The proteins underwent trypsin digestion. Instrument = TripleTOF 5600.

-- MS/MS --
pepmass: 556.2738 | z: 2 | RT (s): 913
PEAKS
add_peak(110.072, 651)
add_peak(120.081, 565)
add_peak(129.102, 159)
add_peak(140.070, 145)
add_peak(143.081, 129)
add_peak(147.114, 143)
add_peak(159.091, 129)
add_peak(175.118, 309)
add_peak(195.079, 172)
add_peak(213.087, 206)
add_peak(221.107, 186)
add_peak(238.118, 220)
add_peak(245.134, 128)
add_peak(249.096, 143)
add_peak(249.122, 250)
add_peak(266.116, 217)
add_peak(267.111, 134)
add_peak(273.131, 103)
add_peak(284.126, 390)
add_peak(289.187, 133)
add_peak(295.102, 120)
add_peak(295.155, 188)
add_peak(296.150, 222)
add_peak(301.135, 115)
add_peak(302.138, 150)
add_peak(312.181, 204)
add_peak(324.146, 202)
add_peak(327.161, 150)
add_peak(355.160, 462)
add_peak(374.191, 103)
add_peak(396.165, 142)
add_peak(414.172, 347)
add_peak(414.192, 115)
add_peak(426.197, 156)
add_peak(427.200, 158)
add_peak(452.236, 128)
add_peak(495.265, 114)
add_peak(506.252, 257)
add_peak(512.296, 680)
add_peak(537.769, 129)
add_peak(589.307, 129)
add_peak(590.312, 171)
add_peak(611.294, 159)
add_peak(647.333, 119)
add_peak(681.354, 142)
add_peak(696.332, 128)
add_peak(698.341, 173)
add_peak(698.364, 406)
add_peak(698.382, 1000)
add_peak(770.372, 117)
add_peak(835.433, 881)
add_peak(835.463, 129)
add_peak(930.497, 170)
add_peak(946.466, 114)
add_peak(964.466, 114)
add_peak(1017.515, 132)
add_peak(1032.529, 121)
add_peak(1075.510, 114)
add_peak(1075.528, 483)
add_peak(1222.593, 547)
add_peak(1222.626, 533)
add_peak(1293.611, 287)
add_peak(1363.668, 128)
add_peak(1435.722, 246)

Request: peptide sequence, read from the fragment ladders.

Precursor at m/z 556.2738 and 2+, hence neutral mass 1110.533 Da.

Stepping through the y ions from the C-terminus, beginning from water plus a proton (19.018):
y1 175.118: +156.100 = R
y2 312.181: +137.063 = H
y4 512.296: +200.115 = tentatively L/I + S, or T + V, order unknown
y5 698.364: +186.068 = W
y6 835.433: +137.069 = H
y7 964.466: +129.033 = E
What is left from the last y ion to MH+: 147.07 = F

Partial sequence: FEHW<200.115>HR.

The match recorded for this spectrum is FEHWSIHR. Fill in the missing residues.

SI accounts for the 200.115 gap (calc. 200.116).
Calculated mass 1110.536 Da; observed 1110.533 Da.

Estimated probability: 99%
Peak assignments:
175.118,y(1)
312.181,y(2)
512.296,y(4)
698.364,y(5)
835.433,y(6)
964.466,y(7)
414.172,b(3)
295.155,y(2)-NH3
495.265,y(4)-NH3
681.354,y(5)-NH3
946.466,y(7)-H2O
396.165,b(3)-H2O
249.122,a(2)
110.072,imm H
120.081,imm F
159.091,imm W